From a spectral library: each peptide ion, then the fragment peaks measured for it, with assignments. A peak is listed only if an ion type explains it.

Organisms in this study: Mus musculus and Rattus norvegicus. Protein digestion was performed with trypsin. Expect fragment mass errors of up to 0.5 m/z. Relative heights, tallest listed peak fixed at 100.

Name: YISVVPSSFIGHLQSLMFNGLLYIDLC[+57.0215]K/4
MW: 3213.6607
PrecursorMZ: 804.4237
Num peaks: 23
307.2 12 y2
420.4 14 y3
535.3 47 y4
544.3 12 b5-H2O
562.3 18 b5
648.3 55 y5
649.3 17 y5 isotope
811.4 66 y6
812.4 20 y6 isotope
865.2 27 b16^2
885.3 41 y23^3
908.0 13 y15^2
924.5 88 y7
925.6 22 y7 isotope
930.5 31 b17^2
964.7 13 y16^2
980.2 38 y26^3
1061.2 13 b19^2
1089.9 100 b20^2
1094.7 13 y9
1146.2 67 b21^2
1202.8 34 b22^2
1284.3 20 b23^2
Estimated confidence: 0.99